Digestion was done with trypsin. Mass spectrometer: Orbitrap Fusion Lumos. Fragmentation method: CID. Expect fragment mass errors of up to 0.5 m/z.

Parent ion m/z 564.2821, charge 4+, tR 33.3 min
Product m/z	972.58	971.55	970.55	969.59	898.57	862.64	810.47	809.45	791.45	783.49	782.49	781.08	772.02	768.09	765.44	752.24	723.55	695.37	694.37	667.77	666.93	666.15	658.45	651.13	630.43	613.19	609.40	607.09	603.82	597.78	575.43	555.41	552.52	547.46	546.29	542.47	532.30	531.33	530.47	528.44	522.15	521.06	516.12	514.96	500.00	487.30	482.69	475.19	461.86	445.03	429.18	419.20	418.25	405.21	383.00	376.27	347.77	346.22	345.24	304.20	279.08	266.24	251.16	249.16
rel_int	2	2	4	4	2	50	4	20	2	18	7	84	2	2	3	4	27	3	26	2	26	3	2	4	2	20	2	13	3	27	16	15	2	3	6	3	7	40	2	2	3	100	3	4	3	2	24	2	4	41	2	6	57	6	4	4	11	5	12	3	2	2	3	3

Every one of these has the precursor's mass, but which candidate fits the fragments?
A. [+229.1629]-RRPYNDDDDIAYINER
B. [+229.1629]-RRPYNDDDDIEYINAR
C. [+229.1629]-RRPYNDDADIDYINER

C, [+229.1629]-RRPYNDDADIDYINER.

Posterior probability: 99%
Identified fragments:
- y2, 304.20
- y5++, 347.77
- y3, 418.25
- y3 13C, 419.20
- b9+++, 445.03
- b10+++, 482.69
- b11+++, 521.06
- y4, 531.33
- y4 13C, 532.30
- b2, 542.47
- b12+++, 575.43
- b8++, 609.40
- b13+++, 613.19
- b9++, 666.93
- y5, 694.37
- y5 13C, 695.37
- b10++, 723.55
- b11++, 781.08
- y6, 809.45
- y6 13C, 810.47
- b12++, 862.64